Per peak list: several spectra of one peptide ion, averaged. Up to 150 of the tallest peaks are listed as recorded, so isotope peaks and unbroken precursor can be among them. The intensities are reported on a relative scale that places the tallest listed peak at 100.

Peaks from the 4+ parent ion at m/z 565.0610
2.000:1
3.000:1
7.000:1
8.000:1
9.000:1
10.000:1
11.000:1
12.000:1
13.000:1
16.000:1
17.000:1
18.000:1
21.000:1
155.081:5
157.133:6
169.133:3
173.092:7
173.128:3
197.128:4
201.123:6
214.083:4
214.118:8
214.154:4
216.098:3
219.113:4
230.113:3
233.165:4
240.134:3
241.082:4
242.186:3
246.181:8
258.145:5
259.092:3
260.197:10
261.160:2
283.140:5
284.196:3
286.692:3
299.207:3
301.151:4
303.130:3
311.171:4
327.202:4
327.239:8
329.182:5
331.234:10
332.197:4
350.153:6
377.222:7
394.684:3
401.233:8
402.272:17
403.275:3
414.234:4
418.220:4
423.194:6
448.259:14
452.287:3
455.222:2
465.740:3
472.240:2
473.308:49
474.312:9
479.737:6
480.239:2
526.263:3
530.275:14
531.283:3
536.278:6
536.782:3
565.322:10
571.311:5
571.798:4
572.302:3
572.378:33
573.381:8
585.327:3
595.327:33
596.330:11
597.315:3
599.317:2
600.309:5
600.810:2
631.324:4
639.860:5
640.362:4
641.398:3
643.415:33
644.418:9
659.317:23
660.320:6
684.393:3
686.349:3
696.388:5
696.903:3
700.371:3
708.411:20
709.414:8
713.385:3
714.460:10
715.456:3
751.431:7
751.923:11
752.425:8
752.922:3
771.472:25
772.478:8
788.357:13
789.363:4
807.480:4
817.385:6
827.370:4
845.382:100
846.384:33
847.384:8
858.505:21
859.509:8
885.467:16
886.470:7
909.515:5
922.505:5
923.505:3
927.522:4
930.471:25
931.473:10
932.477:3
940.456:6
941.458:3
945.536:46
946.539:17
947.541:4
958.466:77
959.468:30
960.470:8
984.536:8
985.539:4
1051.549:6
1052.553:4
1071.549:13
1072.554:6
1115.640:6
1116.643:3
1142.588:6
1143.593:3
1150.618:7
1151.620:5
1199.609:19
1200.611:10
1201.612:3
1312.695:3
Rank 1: RLMEEEGILAGISSGAAVAAALK [99%]
Chemical formula: C97H169N27O32S
Bonds covered: 18 of 22
Source protein: Cysteine synthase A (cysK, P0ABK5)
Residues: 261-283
Taxon: Escherichia coli
Interpreted peaks: {"201.123": "b3(2+)", "214.118": "int AAA", "216.098": "int SGA", "240.134": "int GIS-18", "241.082": "int EE-18", "242.186": "y2-18", "258.145": "int GIS", "259.092": "int EE", "260.197": "y2", "284.196": "int GIL", "286.692": "y6(2+)", "303.130": "int SSGA", "327.202": "int AAAL", "329.182": "int AGIS", "331.234": "y3", "394.684": "b6(2+)", "401.233": "b3", "402.272": "y4", "403.275": "y4 iso1", "423.194": "b7(2+)", "473.308": "y5", "474.312": "y5 iso1", "479.737": "b8(2+)", "480.239": "b8(2+) iso1", "530.275": "b4", "531.283": "b4 iso1", "536.278": "b9(2+)", "536.782": "b9(2+) iso1", "571.798": "b10(2+)", "572.302": "b10(2+) iso1", "572.378": "y6", "573.381": "y6 iso1", "585.327": "y14-17(2+)", "600.309": "b11(2+)", "600.810": "b11(2+) iso1", "631.324": "a5", "643.415": "y7", "644.418": "y7 iso1", "659.317": "b5", "660.320": "b5 iso1", "700.371": "b13(2+)", "771.472": "y9", "772.478": "y9 iso1", "788.357": "b6", "789.363": "b6 iso1", "817.385": "a7", "827.370": "b7-18", "845.382": "b7", "846.384": "b7 iso1", "847.384": "b7 iso2", "858.505": "y10", "859.509": "y10 iso1", "927.522": "y11-18", "930.471": "a8", "931.473": "a8 iso1", "932.477": "a8 iso2", "940.456": "b8-18", "941.458": "b8-18 iso1", "945.536": "y11", "946.539": "y11 iso1", "947.541": "y11 iso2", "958.466": "b8", "959.468": "b8 iso1", "960.470": "b8 iso2", "1071.549": "b9", "1072.554": "b9 iso1", "1115.640": "y13", "1116.643": "y13 iso1", "1142.588": "b10", "1143.593": "b10 iso1", "1199.609": "b11", "1200.611": "b11 iso1", "1201.612": "b11 iso2", "1312.695": "b12"}

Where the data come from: Material from Escherichia coli was analysed. Frag. method: HCD.